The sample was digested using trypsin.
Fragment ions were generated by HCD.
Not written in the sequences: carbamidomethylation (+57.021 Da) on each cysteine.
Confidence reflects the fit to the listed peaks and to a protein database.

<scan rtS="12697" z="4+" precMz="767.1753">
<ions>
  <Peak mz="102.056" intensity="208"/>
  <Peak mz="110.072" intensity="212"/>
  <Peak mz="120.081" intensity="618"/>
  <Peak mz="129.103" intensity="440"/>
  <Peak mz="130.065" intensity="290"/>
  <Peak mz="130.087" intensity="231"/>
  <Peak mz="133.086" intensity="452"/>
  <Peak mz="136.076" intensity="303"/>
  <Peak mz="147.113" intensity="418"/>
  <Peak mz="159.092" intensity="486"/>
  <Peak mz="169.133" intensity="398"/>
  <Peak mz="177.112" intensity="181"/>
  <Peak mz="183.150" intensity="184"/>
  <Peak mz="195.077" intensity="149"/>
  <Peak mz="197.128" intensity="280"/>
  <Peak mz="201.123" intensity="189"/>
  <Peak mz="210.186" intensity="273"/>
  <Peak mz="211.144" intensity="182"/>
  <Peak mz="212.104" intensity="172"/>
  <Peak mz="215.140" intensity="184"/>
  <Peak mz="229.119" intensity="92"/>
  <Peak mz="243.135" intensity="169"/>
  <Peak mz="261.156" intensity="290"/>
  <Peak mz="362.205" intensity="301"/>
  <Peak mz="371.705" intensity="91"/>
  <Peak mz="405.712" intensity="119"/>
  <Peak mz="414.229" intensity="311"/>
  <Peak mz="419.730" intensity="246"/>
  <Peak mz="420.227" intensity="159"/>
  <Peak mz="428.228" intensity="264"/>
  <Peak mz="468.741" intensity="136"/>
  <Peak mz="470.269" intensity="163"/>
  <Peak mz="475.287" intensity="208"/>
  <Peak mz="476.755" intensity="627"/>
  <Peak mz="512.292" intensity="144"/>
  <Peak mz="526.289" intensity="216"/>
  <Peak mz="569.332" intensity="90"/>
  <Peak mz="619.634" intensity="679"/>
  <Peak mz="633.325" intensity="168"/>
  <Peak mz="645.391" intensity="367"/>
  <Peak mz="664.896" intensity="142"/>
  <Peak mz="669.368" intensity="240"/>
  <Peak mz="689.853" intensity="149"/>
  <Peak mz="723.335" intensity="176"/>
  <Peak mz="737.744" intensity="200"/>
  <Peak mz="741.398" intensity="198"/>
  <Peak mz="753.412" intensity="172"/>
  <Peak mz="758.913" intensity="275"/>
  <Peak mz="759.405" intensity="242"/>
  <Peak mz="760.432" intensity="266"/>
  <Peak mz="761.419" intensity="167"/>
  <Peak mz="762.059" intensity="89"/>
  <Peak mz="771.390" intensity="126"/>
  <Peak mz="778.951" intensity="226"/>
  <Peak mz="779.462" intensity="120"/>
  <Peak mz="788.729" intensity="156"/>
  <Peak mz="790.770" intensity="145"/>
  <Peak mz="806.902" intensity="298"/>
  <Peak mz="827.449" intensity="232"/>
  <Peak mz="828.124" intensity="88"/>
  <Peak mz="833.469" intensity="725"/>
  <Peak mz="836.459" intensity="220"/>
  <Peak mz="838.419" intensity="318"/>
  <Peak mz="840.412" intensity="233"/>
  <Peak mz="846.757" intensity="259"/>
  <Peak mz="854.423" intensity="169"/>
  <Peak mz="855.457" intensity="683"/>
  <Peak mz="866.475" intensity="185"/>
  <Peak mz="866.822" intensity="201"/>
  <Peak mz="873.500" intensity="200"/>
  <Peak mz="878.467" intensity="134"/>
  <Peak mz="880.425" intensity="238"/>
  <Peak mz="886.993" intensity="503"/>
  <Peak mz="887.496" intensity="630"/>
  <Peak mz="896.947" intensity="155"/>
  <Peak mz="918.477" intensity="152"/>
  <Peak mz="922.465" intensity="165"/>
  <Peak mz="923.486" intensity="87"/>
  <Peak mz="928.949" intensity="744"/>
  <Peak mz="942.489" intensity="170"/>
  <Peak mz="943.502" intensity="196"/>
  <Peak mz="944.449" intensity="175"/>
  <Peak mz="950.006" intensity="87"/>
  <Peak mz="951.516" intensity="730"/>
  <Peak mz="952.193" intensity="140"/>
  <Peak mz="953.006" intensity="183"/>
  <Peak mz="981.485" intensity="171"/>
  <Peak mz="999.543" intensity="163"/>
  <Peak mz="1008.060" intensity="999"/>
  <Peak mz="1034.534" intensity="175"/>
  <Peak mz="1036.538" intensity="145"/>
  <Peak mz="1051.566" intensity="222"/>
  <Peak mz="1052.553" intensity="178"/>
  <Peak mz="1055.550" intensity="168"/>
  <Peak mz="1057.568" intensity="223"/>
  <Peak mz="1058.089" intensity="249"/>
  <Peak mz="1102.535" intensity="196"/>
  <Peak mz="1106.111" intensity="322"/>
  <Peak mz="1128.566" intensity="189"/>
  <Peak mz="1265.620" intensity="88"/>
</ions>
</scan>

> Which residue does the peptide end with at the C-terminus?
The residue is lysine (K).

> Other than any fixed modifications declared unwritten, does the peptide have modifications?
No, none to report.

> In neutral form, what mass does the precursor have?
The expression (m/z − 1.00728) × 4 evaluates to 3064.672 Da.

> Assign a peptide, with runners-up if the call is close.
NPSTRLWPVLETDEVVRSLIDGILTNK 0.99

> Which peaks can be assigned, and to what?
102.056 (E immonium), 129.103 (y1-18), 130.087 (y1-17), 147.113 (y1), 159.092 (W immonium), 195.077 (b2-17), 212.104 (b2), 261.156 (y2), 362.205 (y3), 371.705 (y7-18^2+), 428.228 (b7^2+), 475.287 (y4), 476.755 (b8^2+), 526.289 (b9^2+), 645.391 (y6), 664.896 (y12^2+), 669.368 (b6), 737.744 (y20^3+), 760.432 (y7), 778.951 (y14^2+), 827.449 (y15-18^2+), 836.459 (y15^2+), 838.419 (b7-17), 855.457 (b7), 873.500 (y8), 878.467 (y16-17^2+), 886.993 (y16^2+), 887.496 (y16^2+ 13C), 951.516 (y17^2+), 952.193 (y25^3+), 999.543 (y18-17^2+), 1008.060 (y18^2+), 1034.534 (b9-17), 1051.566 (b9), 1106.111 (y20^2+)

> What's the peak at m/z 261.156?
The ion y2 accounts for m/z 261.156: the last 2 residues (NK), charge 1+.

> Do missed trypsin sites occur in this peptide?
2 missed, following R5 and R17.

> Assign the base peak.
The ion y18^2+ gives the peak at m/z 1008.060; it corresponds to the last 18 residues (LETDEVVRSLIDGILTNK), charge 2+.

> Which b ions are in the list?
b2, b6, b7, b8 and b9.